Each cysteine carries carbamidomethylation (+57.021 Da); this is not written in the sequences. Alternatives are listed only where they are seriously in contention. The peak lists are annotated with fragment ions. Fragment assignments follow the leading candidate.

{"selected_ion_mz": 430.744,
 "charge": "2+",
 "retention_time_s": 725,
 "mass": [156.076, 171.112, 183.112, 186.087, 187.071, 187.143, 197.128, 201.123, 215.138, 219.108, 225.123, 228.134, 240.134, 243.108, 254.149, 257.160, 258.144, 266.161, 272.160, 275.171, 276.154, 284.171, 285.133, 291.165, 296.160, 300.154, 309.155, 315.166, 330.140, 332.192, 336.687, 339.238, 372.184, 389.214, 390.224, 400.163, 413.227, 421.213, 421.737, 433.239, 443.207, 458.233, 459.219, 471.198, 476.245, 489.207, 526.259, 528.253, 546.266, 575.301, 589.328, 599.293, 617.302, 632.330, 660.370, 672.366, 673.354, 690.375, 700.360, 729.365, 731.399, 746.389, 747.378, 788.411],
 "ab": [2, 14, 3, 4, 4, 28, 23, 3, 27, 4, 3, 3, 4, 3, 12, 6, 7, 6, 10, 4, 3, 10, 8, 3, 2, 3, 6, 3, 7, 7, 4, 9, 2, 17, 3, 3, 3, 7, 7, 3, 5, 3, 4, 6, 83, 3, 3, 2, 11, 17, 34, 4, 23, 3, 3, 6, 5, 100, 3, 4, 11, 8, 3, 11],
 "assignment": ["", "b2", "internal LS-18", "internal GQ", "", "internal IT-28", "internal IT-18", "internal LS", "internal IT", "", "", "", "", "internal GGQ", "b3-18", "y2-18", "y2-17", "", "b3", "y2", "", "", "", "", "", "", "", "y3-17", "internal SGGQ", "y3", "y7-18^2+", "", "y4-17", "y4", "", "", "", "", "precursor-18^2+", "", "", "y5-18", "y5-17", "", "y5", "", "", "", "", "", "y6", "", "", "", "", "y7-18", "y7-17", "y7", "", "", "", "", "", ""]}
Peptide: GITLSGGQK
Confidence: 99%
Not ruled out: none found
Molecular formula: C36H65N11O13
Theoretical neutral mass: 859.4763 Da
Explained intensity: 67%
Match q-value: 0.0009
Observed mass: 859.473 Da

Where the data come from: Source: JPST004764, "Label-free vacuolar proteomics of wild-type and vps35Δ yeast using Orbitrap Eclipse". The analysed material came from Saccharomyces cerevisiae. Recorded for this sample: strain: BY4741; material: isolated vacuoles; genotype: wild type; time: stationary phase. enzyme=trypsin. Instrument and fragmentation method: Orbitrap Eclipse, HCD.